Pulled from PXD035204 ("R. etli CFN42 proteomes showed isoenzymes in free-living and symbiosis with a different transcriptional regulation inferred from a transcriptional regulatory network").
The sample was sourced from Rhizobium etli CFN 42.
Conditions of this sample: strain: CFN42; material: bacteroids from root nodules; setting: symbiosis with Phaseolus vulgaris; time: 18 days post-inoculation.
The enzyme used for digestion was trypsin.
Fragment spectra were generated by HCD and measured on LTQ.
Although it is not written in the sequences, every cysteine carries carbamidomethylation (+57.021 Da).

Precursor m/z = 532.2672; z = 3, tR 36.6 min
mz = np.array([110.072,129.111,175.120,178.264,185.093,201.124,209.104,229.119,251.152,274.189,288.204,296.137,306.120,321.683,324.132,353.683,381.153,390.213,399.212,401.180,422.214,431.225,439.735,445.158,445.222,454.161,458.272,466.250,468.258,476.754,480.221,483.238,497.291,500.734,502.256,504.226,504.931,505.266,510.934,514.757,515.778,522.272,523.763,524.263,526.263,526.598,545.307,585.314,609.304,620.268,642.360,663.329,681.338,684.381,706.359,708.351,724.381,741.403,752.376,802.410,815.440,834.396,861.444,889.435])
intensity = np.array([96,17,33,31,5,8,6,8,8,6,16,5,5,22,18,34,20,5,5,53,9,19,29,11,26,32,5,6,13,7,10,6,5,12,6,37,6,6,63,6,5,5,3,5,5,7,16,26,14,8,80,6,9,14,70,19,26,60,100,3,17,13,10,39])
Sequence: RYYPTAHPSM(+15.99)TVR
Certainty: 99%
Next best: none
Mods: oxidation on M10 | Calculated monoisotopic mass: 1593.7722 Da | Matched intensity: 54% | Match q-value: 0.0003 | Protein: Cytochrome P450 monooxygenase protein (RHE_PD00249, Q8KLD6) | Position in protein: 431-443 | Taxon: Rhizobium etli
Peak labels:
110.072 H immonium
175.120 y1
274.189 y2
321.683 y6-CH4SO^2+
353.683 y6^2+
390.213 y7-CH4SO^2+
422.214 y7^2+
445.222 b7^2+
458.272 y4-CH4SO
483.238 b3
510.934 precursor-CH4SO^3+
522.272 y4
526.263 precursor-H2O^3+
526.598 precursor-H2O^3+ isotope
545.307 y5-CH4SO
609.304 y5
642.360 y6-CH4SO
663.329 b5-H2O
681.338 b5
706.359 y6
724.381 a6
752.376 b6
861.444 a7
889.435 b7